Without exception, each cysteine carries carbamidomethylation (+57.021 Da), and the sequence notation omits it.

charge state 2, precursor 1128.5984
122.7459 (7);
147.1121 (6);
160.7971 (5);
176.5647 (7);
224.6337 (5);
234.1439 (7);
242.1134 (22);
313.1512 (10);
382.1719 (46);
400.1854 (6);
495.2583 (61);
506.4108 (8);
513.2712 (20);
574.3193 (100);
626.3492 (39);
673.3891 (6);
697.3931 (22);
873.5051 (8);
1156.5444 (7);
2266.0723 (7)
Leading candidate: [+42.0106]-AQASLLACEGLAGVSLVPTAASK 99%
Elemental formula: C97H166N26O33S
Calculated monoisotopic mass: 2255.1831 Da
Cleavages seen: 12 of 22
Precursor neutral mass: 2255.182 Da
Order taken from the database: A1-Q2, C8-L11, A12-V14, S15-L16, P18-A21
Ion assignments:
* 574.3193 = y6
* 495.2583 = b5-H2O
* 382.1719 = b4-H2O
* 626.3492 = b6
* 242.1134 = b2
* 697.3931 = b7
* 513.2712 = b5
* 313.1512 = b3
* 873.5051 = y9
* 234.1439 = y2
* 1156.5444 = b11
* 400.1854 = b4
* 673.3891 = y7
* 147.1121 = y1

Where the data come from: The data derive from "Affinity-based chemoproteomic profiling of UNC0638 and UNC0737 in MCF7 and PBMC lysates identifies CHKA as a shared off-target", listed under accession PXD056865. The sample derives from Homo sapiens. Sample details: strain: MCF7; material: whole cell lysate; extract: affinity pull-down on immobilised UNC0965 (biotinylated UNC0638). Proteolysis was carried out with trypsin. MS instrument: Q Exactive. Where isotope peaks gave a fragment's charge, it was converted to its singly charged m/z.